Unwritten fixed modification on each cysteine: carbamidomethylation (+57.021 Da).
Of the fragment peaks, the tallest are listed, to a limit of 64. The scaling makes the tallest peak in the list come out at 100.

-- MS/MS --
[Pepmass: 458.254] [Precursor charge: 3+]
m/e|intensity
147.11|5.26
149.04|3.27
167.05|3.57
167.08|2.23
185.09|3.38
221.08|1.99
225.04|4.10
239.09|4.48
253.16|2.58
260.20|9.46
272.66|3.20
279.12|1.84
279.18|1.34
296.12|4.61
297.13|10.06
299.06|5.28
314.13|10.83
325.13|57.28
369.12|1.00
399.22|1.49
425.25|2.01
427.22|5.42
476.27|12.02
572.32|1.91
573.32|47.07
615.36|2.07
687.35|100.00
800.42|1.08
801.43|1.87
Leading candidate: [Delta:H(2)C(2)]-LREFDLPSELK, good, 85%
Modified residues: an acetaldehyde adduct on the N-terminus
Theoretical neutral mass: 1371.7398 Da
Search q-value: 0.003
Species: Caenorhabditis elegans
Neutral mass: 1371.740 Da
Fragment assignments: 147.11 [y1], 167.08 [int PS-H2O], 185.09 [int PS], 260.20 [y2], 279.18 [b2-NH3], 296.12 [int PSE-H2O], 314.13 [int PSE], 425.25 [b3], 427.22 [int LPSE], 476.27 [y4], 572.32 [b4], 573.32 [y5], 687.35 [b5], 801.43 [y7]

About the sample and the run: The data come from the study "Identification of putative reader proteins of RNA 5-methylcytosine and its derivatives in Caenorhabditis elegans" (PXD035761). Origin (species): Caenorhabditis elegans. The sample: material: whole worm lysate, RNA bait pulldown; time: gravid adult; medium: NGM plates with E. coli HB101. Peptides were produced with trypsin as the protease. Measured on Q Exactive. Fragment peaks have been charge-reduced to 1+ wherever their charge could be determined.